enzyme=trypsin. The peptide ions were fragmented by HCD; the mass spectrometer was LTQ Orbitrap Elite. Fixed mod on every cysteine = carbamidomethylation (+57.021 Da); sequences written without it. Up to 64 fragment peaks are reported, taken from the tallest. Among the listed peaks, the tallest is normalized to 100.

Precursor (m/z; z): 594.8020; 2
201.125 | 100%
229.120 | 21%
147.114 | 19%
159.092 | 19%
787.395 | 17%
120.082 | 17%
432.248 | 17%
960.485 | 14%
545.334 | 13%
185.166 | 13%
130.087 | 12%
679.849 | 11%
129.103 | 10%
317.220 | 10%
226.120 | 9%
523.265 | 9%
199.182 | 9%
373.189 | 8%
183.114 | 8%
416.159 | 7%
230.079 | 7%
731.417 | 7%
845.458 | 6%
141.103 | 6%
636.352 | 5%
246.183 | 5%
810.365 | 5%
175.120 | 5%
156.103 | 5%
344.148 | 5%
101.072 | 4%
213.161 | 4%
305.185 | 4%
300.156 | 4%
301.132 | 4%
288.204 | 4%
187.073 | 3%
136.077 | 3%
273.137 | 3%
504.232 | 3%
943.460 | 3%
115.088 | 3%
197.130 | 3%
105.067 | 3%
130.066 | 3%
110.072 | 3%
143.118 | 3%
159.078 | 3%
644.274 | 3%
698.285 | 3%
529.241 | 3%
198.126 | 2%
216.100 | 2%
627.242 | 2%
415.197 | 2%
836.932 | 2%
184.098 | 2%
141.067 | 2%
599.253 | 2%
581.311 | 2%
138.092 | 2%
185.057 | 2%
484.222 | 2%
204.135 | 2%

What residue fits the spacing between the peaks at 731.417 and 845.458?
Here the gap is 114.041, a match for asparagine (N) with its residue mass of 114.043.

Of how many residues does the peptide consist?
10 residues in total.

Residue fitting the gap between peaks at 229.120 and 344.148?
Gap: 115.028 | Match: aspartate (D) | Residue mass: 115.027

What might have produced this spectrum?
  DLDNWIDAVK: confident, 99%

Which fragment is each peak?
ion	m/z
y1-18	129.103
y1-17	130.087
y1	147.114
DA-28 internal	159.078
W immonium	159.092
DA internal	187.073
a2	201.125
b2	229.120
DN internal	230.079
y2	246.183
NW-28 internal	273.137
IDA internal	300.156
NW internal	301.132
y3	317.220
b3	344.148
DNW internal	416.159
y4	432.248
LDNW internal	529.241
y5	545.334
b5-17	627.242
b5	644.274
y6	731.417
y7	845.458
y8-17	943.460
y8	960.485

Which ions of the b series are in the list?
b2, b3 and b5.

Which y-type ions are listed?
y1, y2, y3, y4, y5, y6, y7 and y8.

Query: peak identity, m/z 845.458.
m/z 845.458 is assigned as y7, that is, the last 7 residues (NWIDAVK), charge 1+.